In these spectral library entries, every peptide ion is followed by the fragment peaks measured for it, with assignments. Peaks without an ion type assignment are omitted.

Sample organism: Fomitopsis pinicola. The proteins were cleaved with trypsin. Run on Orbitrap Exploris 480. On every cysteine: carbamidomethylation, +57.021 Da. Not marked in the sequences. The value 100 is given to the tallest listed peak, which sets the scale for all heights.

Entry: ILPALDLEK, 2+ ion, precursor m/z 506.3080
- 129.102, 28 y1-H2O
- 130.086, 15 y1-NH3
- 141.102, 28 internal-PA-CO
- 147.112, 24 y1
- 169.097, 37 internal-PA
- 199.181, 100 a2
- 227.175, 19 b2
- 258.146, 8 y2-H2O
- 276.156, 7 y2
- 282.182, 9 internal-LPA
- 358.161, 5 internal-DLE
- 389.240, 16 y3
- 393.225, 77 y7²⁺
- 397.209, 41 internal-PALD
- 504.269, 17 y4
- 510.295, 9 internal-PALDL
- 617.348, 30 y5
- 639.337, 13 internal-PALDLE
- 688.391, 49 y6
- 785.439, 88 y7
Estimated probability: 99%

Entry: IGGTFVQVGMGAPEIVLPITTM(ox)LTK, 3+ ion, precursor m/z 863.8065
- 120.081, 18 imm(F)
- 129.102, 11 y1-H2O
- 130.086, 4 y1-NH3
- 147.113, 7 y1
- 171.112, 6 b2
- 226.119, 4 internal-GAP
- 312.192, 12 internal-PIT
- 340.187, 22 internal-PEI
- 439.256, 7 internal-PEIV
- 444.286, 5 y4-CH4SO
- 460.762, 18 y8²⁺
- 476.252, 5 b5
- 508.288, 4 y4
- 557.310, 4 b6-H2O
- 575.323, 8 b6
- 609.336, 9 y5
- 646.379, 10 y6-CH4SO
- 673.356, 9 internal-PITTM(ox)L
- 685.369, 4 b7-H2O
- 703.381, 9 b7
- 710.375, 18 y6
- 784.434, 7 b8-H2O
- 802.441, 14 b8
- 823.457, 9 y7
- 856.516, 52 y8-CH4SO
- 859.464, 5 b9
- 920.516, 100 y8
- 969.596, 10 y9-CH4SO
- 990.512, 8 b10
- 1029.503, 5 b11-H2O
- 1033.598, 20 y9
- 1047.525, 6 b11
- 1068.673, 7 y10-CH4SO
- 1100.548, 11 b12-H2O
- 1118.567, 41 b12
- 1132.686, 11 y10
- 1344.665, 29 b14
- 1457.722, 6 b15
Estimated probability: 99%